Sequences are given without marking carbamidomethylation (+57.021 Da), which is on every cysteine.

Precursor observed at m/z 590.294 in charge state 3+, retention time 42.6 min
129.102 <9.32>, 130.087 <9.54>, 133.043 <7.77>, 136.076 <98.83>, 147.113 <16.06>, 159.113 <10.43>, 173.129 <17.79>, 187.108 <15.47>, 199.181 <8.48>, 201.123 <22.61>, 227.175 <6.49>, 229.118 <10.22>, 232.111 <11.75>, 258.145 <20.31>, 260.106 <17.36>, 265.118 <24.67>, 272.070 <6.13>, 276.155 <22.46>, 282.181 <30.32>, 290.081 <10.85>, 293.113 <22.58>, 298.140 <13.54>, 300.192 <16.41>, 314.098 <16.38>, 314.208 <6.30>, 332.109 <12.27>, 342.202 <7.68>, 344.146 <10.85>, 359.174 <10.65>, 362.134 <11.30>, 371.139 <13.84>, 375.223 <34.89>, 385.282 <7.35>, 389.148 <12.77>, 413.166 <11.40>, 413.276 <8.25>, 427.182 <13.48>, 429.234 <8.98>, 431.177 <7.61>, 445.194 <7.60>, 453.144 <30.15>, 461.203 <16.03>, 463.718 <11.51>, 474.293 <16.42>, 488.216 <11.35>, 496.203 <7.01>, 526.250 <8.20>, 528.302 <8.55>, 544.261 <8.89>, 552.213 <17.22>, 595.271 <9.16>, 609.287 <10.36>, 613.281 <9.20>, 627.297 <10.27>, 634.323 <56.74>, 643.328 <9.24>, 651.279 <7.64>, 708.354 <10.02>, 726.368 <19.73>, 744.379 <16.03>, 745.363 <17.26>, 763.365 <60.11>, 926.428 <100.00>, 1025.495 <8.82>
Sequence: VSLLDDTVYECVVEK
Estimated probability: 99%
Modified residues: only the fixed ones | Molecular formula: C77H125N17O28S | Theoretical neutral mass: 1767.8601 Da | Bonds covered: 13 of 14 | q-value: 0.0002 | Protein match: Protein 4.1 (EPB41, P11171) | Residues: 214-228 | Observed mass: 1767.860 Da | Order taken from the database: V1-S2
Fragment assignments: y1-H2O (129.102) | y1-NH3 (130.087) | C(cam) immonium (133.043) | Y immonium (136.076) | y1 (147.113) | a2 (159.113) | internal SL-CO (173.129) | b2 (187.108) | internal LL-CO (199.181) | internal SL (201.123) | internal LL (227.175) | internal LD (229.118) | internal CV-CO (232.111) | y2-H2O (258.145) | internal CV (260.106) | internal YE-CO (265.118) | internal EC-H2O (272.070) | y2 (276.155) | b3-H2O (282.181) | internal EC (290.081) | internal YE (293.113) | b3 (300.192) | internal DDT-H2O (314.098) | internal SLL (314.208) | internal DDT (332.109) | internal LLD (342.202) | internal LDD (344.146) | internal CVV (359.174) | internal ECV-H2O (371.139) | y3 (375.223) | a4 (385.282) | internal ECV (389.148) | b4 (413.276) | internal SLLD (429.234) | internal DDTV (431.177) | internal LDDT (445.194) | internal YEC (453.144) | y7^2+ (463.718) | y4 (474.293) | internal ECVV (488.216) | b5 (528.302) | internal VYEC (552.213) | y5 (634.323) | b6 (643.328) | b7-H2O (726.368) | b7 (744.379) | y6 (763.365) | y7 (926.428) | y8 (1025.495)

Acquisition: Species: Homo sapiens. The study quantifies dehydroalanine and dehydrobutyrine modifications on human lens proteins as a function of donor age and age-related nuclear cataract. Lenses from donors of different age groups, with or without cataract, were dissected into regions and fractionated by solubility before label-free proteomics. Sample conditions: material: lens fiber cells; extract: urea-insoluble fraction. The proteins had been digested by trypsin. The instrument was Q Exactive, and the fragmentation method was HCD.